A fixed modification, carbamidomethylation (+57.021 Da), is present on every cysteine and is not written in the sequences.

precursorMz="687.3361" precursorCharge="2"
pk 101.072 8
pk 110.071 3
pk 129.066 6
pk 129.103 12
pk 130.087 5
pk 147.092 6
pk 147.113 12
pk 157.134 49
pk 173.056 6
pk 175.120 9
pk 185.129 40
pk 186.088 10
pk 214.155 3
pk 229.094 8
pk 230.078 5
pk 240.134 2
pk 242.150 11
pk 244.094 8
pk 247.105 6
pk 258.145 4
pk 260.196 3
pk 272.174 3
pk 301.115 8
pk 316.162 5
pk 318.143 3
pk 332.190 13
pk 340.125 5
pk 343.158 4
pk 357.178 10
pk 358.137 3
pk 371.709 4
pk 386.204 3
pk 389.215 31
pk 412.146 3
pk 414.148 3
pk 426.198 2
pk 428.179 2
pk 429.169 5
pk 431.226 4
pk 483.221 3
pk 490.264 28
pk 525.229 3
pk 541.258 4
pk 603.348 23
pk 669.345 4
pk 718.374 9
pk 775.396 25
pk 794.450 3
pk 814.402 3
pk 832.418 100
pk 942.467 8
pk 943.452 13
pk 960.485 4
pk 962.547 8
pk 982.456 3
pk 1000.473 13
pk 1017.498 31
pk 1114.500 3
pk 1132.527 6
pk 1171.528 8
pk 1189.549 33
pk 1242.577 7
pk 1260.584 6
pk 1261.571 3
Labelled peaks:
147.113 y1
332.190 y3
389.215 y4
490.264 y5
603.348 y6
718.374 y7
775.396 y8
832.418 y9
960.485 y10
1017.498 y11
1132.527 y12
1189.549 y13
1260.584 y14
185.129 b2
242.150 b3
357.178 b4
129.103 y1-H2O
130.087 y1-NH3
258.145 y2-NH3
814.402 y9-H2O
942.467 y10-H2O
943.452 y10-NH3
1000.473 y11-NH3
1171.528 y13-H2O
1242.577 y14-H2O
525.229 b6-NH3
157.134 a2
214.155 a3
129.066 int AG
173.056 int GD
186.088 int GQ
230.078 int GDG
244.094 int AGD
301.115 int DGQ
358.137 int GDGQ
101.072 Imm-Q
Suggested sequence: LAGDGQGGDLTGGQK - 99%
Modifications: none
Chemical formula: C55H92N18O23
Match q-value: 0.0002
From protein: Lon protease (lon3, A0ABY3ZAQ0)
Protein's organism: Streptomyces rimosus
Residues the ladder does not order: G13-Q14

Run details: The sample is from Streptomyces rimosus subsp. rimosus. The protein sample was treated with trypsin for digestion. The instrument used was Q Exactive HF. Fragments with a clear isotope pattern were recalculated as singly charged ions.